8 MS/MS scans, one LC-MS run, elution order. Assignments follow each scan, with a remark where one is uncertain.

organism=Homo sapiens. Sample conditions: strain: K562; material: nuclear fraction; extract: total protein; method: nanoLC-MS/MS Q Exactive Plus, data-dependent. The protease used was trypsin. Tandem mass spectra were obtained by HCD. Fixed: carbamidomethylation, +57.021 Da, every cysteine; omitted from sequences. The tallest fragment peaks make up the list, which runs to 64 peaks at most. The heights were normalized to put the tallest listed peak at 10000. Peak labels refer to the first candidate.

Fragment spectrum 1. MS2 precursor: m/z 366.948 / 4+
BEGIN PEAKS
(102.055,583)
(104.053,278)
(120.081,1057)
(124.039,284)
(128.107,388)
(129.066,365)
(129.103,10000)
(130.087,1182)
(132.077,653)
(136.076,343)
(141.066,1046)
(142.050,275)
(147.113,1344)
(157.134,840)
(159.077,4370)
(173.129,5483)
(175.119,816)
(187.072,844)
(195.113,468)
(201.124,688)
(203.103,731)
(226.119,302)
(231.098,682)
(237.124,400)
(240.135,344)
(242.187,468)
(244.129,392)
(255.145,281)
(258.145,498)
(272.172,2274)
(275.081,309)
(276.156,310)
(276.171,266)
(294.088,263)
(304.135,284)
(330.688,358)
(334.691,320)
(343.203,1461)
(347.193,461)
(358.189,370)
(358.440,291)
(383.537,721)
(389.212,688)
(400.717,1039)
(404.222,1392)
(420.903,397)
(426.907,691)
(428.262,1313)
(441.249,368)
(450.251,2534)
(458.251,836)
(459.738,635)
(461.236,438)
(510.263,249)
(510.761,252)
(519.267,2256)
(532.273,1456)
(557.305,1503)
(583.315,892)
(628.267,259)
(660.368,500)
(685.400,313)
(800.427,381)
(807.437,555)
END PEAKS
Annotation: 147.113 is y1 | 276.156 is y2 | 347.193 is y3 | 461.236 is y4 | 532.273 is y5 | 660.368 is y6 | 330.688 is y6(2+) | 807.437 is y7 | 404.222 is y7(2+) | 519.267 is y9(2+) | 583.315 is y10(2+) | 389.212 is y10(3+) | 426.907 is y11(3+) | 187.072 is b2 | 129.103 is y1-H2O | 130.087 is y1-NH3 | 258.145 is y2-H2O | 459.738 is y8-H2O(2+) | 510.263 is y9-H2O(2+) | 458.251 is b8-H2O(2+) | 159.077 is a2 | 102.055 is imm. E | 120.081 is imm. F | 510.761 is y9-H2O(2+) 13C
Sequences that fit:
1. DALKTEFKANAEK (secure, 99%)

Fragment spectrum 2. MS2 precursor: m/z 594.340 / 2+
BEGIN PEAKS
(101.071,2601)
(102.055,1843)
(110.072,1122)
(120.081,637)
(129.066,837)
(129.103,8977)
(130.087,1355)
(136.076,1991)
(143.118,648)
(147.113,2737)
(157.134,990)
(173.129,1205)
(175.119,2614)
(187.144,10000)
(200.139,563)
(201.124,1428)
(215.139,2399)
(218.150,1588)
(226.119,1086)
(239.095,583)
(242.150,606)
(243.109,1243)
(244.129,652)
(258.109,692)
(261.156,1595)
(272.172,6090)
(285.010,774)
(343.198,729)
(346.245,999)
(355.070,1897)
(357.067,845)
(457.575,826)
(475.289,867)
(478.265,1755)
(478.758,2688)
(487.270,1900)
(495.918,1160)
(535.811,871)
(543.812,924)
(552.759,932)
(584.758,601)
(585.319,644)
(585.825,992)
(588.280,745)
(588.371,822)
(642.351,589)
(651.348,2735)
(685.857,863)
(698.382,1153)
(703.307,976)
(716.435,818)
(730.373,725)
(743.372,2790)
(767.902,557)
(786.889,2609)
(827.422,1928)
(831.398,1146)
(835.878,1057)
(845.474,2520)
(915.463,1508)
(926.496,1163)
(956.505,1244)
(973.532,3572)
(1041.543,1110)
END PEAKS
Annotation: 147.113 is y1 | 218.150 is y2 | 346.245 is y3 | 475.289 is y4 | 588.371 is y5 | 716.435 is y6 | 845.474 is y7 | 973.532 is y8 | 487.270 is y8(2+) | 543.812 is y9(2+) | 215.139 is b2 | 343.198 is b3 | 129.103 is y1-H2O | 130.087 is y1-NH3 | 200.139 is y2-H2O | 201.124 is y2-NH3 | 956.505 is y8-NH3 | 478.265 is y8-H2O(2+) | 478.758 is y8-NH3(2+) | 187.144 is a2 | 585.825 is p-NH3(2+) | 101.071 is imm. Q | 102.055 is imm. E
Sequences that fit:
1. TLQEQLEKAK (probable, 90%)

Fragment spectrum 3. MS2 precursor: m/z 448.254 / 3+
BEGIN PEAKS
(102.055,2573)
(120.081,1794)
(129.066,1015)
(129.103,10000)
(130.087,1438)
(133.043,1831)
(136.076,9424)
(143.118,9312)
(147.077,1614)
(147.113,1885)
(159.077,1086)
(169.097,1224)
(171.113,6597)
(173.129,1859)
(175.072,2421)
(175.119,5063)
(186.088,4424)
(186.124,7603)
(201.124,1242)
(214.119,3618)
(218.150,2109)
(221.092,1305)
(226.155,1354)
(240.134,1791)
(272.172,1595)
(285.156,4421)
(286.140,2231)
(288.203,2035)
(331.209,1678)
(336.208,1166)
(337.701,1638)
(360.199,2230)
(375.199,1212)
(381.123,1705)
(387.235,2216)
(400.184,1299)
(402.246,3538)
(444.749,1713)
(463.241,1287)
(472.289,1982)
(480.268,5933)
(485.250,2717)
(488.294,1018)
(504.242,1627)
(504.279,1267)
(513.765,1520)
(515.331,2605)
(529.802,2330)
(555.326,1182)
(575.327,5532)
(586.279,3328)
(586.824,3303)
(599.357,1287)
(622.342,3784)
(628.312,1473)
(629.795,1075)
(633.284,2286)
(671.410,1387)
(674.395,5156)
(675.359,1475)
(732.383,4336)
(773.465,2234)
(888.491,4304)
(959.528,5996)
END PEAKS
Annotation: 175.119 is y1 | 360.199 is y3 | 488.294 is y4 | 575.327 is y5 | 674.395 is y6 | 337.701 is y6(2+) | 773.465 is y7 | 387.235 is y7(2+) | 888.491 is y8 | 444.749 is y8(2+) | 959.528 is y9 | 480.268 is y9(2+) | 529.802 is y10(2+) | 586.824 is y11(2+) | 622.342 is y12(2+) | 171.113 is b2 | 285.156 is b3 | 143.118 is a2 | 186.088 is internal AN | 186.124 is internal KG | 214.119 is internal NV | 286.140 is internal VAD | 400.184 is internal NVAD
Sequences that fit:
1. VANVADVVSKGQR (secure, 99%)

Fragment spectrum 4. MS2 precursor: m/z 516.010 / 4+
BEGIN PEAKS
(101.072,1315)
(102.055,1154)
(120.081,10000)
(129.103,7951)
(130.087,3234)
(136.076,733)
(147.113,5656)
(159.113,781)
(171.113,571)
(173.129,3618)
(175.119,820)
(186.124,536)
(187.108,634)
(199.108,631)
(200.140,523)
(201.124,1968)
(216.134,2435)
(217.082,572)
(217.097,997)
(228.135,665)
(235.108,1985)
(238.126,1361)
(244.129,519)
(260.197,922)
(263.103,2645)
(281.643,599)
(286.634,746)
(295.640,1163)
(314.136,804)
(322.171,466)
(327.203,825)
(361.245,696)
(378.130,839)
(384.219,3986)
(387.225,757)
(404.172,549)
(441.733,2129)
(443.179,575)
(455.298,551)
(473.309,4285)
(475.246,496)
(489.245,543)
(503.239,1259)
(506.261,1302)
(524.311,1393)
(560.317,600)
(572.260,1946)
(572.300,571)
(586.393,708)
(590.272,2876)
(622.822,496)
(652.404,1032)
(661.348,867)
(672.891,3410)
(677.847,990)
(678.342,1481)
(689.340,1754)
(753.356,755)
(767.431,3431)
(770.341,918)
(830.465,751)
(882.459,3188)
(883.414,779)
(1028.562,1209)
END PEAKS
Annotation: 147.113 is y1 | 473.309 is y4 | 586.393 is y5 | 830.465 is y7 | 1028.562 is y9 | 572.300 is y10(2+) | 622.822 is y11(2+) | 404.172 is b3 | 503.239 is b4 | 590.272 is b5 | 295.640 is b5(2+) | 689.340 is b6 | 129.103 is y1-H2O | 130.087 is y1-NH3 | 455.298 is y4-H2O | 677.847 is y12-H2O(2+) | 678.342 is y12-NH3(2+) | 572.260 is b5-H2O | 286.634 is b5-H2O(2+) | 475.246 is a4 | 661.348 is a6 | 314.136 is internal TDP | 327.203 is internal PTK | 443.179 is internal PTDE | 101.072 is imm. Q | 102.055 is imm. E
Sequences that fit:
1. SRCVSVQTDPTDEIPTKK (probable, 90%)

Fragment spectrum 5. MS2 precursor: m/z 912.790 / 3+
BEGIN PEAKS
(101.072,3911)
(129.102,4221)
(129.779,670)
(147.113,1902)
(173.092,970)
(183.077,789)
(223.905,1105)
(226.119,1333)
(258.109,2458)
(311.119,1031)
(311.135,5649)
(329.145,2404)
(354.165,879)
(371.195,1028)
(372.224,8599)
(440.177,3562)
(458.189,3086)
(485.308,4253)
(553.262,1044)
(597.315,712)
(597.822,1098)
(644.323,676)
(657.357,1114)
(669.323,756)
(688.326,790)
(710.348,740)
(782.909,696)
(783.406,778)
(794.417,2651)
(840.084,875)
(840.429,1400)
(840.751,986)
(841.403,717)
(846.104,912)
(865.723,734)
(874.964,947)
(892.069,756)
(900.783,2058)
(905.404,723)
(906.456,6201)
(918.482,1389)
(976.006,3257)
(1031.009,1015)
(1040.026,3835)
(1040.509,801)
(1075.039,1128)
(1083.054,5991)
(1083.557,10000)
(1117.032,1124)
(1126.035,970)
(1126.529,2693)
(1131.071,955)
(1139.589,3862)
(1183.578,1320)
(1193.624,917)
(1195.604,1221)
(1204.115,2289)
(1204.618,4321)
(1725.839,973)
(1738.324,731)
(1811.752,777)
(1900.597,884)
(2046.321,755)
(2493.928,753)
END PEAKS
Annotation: 147.113 is y1 | 372.224 is y3 | 485.308 is y4 | 657.357 is y6 | 794.417 is y7 | 1193.624 is y11 | 597.315 is y11(2+) | 782.909 is y14(2+) | 874.964 is y16(2+) | 918.482 is y17(2+) | 976.006 is y18(2+) | 1040.026 is y19(2+) | 1083.557 is y20(2+) | 1204.618 is y22(2+) | 329.145 is b3 | 458.189 is b4 | 1040.509 is b19(2+) | 1126.529 is b21(2+) | 129.102 is y1-H2O | 710.348 is y13-NH3(2+) | 1031.009 is y19-H2O(2+) | 1075.039 is y20-NH3(2+) | 1131.071 is y21-H2O(2+) | 1195.604 is y22-H2O(2+) | 183.077 is b2-H2O | 311.135 is b3-H2O | 440.177 is b4-H2O | 553.262 is b5-H2O | 173.092 is a2 | 226.119 is internal PQ | 258.109 is internal QE | 371.195 is internal QEL | 101.072 is imm. Q | 783.406 is y14(2+) 13C
Sequences that fit:
1. EAQELSQN[Deamidated]SAIKQDAQSLHGDIPQK (uncertain, 55%)
2. EAQELSQNSAIKQDAQSLHGDIPQK selected as M+1 (uncertain, 40%)
A deamidated peptide is hard to tell from a heavier isotope of the unmodified one.

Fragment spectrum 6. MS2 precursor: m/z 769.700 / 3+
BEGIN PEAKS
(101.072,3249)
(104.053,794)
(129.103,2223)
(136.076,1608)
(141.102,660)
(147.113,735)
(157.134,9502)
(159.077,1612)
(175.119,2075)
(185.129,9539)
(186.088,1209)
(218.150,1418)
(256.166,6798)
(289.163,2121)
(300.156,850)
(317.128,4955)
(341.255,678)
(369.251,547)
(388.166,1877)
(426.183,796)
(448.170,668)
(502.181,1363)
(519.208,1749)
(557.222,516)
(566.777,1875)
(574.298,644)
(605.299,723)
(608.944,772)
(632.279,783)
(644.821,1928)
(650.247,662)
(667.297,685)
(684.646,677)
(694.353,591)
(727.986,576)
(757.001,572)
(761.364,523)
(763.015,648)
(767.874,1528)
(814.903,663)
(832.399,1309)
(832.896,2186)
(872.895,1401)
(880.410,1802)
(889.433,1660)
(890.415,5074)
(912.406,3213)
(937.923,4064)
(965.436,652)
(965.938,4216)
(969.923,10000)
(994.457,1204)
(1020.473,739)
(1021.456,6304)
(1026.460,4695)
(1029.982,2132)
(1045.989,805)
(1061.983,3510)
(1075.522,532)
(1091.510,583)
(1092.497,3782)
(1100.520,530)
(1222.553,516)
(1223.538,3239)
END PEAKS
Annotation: 175.119 is y1 | 1075.522 is y10 | 566.777 is y11(2+) | 644.821 is y13(2+) | 694.353 is y14(2+) | 767.874 is y15(2+) | 832.399 is y16(2+) | 912.406 is y17(2+) | 969.923 is y18(2+) | 1026.460 is y19(2+) | 684.646 is y19(3+) | 1061.983 is y20(2+) | 185.129 is b2 | 256.166 is b3 | 369.251 is b4 | 880.410 is y17-CH4SO(2+) | 937.923 is y18-CH4SO(2+) | 1029.982 is y20-CH4SO(2+) | 157.134 is a2 | 341.255 is a4 | 300.156 is internal ALD | 104.053 is imm. M | 832.896 is y16(2+) 13C
Sequences that fit:
1. ALALDCEM[Oxidation]VGVGPKGEESMAAR (secure, 99%)

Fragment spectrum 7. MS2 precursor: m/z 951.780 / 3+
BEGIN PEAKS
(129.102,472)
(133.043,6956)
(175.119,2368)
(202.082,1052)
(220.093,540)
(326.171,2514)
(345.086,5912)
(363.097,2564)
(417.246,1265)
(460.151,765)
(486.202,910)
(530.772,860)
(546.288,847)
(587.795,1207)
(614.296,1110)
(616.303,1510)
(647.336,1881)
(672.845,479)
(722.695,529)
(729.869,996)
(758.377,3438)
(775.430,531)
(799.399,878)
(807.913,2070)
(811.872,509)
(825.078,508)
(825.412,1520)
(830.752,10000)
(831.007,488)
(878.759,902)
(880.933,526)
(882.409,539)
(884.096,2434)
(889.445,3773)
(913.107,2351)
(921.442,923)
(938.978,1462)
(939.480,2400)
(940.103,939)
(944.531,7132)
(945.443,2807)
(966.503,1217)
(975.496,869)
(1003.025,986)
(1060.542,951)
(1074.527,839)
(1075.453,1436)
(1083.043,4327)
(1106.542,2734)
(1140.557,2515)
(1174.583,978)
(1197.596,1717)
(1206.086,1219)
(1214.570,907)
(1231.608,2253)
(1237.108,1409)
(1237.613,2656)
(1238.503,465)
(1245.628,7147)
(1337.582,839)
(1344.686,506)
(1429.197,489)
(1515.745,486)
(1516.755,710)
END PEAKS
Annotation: 175.119 is y1 | 417.246 is y3 | 546.288 is y4 | 647.336 is y5 | 775.430 is y6 | 1060.542 is y9 | 530.772 is y9(2+) | 1174.583 is y10 | 587.795 is y10(2+) | 1231.608 is y11 | 616.303 is y11(2+) | 1344.686 is y12 | 672.845 is y12(2+) | 729.869 is y13(2+) | 1515.745 is y14 | 758.377 is y14(2+) | 807.913 is y15(2+) | 889.445 is y16(2+) | 938.978 is y17(2+) | 1003.025 is y18(2+) | 1083.043 is y19(2+) | 1140.557 is y20(2+) | 1245.628 is y22(2+) | 830.752 is y22(3+) | 884.096 is y23(3+) | 913.107 is y24(3+) | 363.097 is b3 | 460.151 is b4 | 1075.453 is b9 | 1337.582 is b11 | 1214.570 is y11-NH3 | 799.399 is y15-NH3(2+) | 880.933 is y16-NH3(2+) | 1074.527 is y19-NH3(2+) | 1237.108 is y22-NH3(2+) | 345.086 is b3-H2O | 945.443 is p-H2O(3+) | 326.171 is internal PLD | 486.202 is internal CPLD | 614.296 is internal PLDCK | 133.043 is imm. C(cam) | 939.480 is y17(2+) 13C | 1237.613 is y22-NH3(2+) 13C | 1516.755 is y14 13C
Sequences that fit:
1. DSCPLDCKVYVGNLGNNGNKTELER selected as M+1 (probable, 90%)

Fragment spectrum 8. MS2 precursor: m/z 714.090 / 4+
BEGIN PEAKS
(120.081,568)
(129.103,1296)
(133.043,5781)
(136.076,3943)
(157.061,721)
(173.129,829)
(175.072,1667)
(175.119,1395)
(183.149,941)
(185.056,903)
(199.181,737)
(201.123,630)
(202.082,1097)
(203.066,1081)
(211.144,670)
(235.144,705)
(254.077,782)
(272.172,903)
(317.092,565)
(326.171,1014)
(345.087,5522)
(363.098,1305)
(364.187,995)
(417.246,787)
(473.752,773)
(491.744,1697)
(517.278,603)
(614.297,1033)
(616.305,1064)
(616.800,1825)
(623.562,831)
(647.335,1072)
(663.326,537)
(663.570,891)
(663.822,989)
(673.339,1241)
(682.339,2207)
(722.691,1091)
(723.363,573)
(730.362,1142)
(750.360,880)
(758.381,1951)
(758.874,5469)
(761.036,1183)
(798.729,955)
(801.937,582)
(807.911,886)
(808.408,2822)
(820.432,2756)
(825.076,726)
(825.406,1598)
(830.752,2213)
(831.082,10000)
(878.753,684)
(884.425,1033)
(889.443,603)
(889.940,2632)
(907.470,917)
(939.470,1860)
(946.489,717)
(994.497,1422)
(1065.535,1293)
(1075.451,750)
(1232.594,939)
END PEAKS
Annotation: 175.119 is y1 | 417.246 is y3 | 647.335 is y5 | 946.489 is y8 | 473.752 is y8(2+) | 1232.594 is y11 | 616.800 is y11(2+) | 673.339 is y12(2+) | 730.362 is y13(2+) | 758.874 is y14(2+) | 808.408 is y15(2+) | 889.940 is y16(2+) | 939.470 is y17(2+) | 722.691 is y19(3+) | 761.036 is y20(3+) | 798.729 is y21(3+) | 831.082 is y22(3+) | 623.562 is y22(4+) | 884.425 is y23(3+) | 663.570 is y23(4+) | 203.066 is b2 | 363.098 is b3 | 1075.451 is b9 | 750.360 is y14-NH3(2+) | 185.056 is b2-H2O | 345.087 is b3-H2O | 175.072 is a2 | 183.149 is internal PL-CO | 211.144 is internal PL | 326.171 is internal PLD | 614.297 is internal PLDCK | 133.043 is imm. C(cam) | 136.076 is imm. Y | 663.822 is y23(4+) 13C
Sequences that fit:
1. DSCPLDCKVYVGNLGNN[Deamidated]GNKTELER (favoured, 75%)
2. DSCPLDCKVYVGNLGN[Deamidated]NGNKTELER (outside chance, 15%)
The peaks do not settle the modification site.